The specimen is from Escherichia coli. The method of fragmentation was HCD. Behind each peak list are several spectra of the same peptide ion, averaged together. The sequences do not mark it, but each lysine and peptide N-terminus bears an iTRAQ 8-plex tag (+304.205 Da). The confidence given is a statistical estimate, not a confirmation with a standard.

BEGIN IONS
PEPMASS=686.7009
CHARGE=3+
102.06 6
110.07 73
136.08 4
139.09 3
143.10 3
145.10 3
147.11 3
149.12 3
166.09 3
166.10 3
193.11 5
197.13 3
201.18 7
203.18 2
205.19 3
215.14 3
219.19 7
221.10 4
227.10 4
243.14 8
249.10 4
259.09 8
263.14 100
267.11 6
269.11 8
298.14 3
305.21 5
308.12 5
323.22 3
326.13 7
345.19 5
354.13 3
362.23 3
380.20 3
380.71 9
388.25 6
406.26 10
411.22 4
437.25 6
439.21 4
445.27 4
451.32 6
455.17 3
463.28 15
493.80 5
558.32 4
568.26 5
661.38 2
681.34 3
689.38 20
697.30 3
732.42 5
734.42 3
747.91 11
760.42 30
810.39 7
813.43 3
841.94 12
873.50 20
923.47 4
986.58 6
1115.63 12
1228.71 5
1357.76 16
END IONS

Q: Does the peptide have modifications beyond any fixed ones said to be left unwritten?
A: No.

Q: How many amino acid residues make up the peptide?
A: 16 residues.

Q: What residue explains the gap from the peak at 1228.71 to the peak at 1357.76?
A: Gap 129.05: glutamate (E), residue mass 129.04.

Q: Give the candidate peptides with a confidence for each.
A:
1. TGPEAILELEHMGLPF, 0.99

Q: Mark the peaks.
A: 263.14 [y2]; 110.07 [imm(H)]; 760.42 [b5]; 689.38 [b4]; 873.50 [b6]; 1357.76 [b10]; 463.28 [b2]; 841.94 [b13++]; 1115.63 [b8]; 747.91 [b11++]; 406.26 [b1]; 243.14 [internal LE]; 269.11 [internal HM]; 326.13 [internal HMG]; 986.58 [b7]; 267.11 [internal EH]; 102.06 [imm(E)]; 1228.71 [b9]; 732.42 [a5]; 305.21 [cleaved tag]; 411.22 [internal PEAI]; 439.21 [internal HMGL]; 227.10 [internal PE]; 249.10 [internal EH-H2O]; 445.27 [b2-H2O]; 455.17 [internal EHMG]; 380.20 [internal LEH]; 166.09 [y1]; 215.14 [internal LE-CO]; 813.43 [b12++]; 298.14 [internal PEA]; 661.38 [a4]

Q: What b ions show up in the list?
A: b1, b2, b4, b5, b6, b7, b8, b9, b10, b11, b12 and b13.

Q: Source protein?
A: Succinate dehydrogenase flavoprotein subunit (sdhA, P0AC41), residues 91 to 106.

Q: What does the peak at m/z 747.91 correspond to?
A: Assignment for m/z 747.91: b11++, i.e. the first 11 residues (TGPEAILELEH), charge 2+.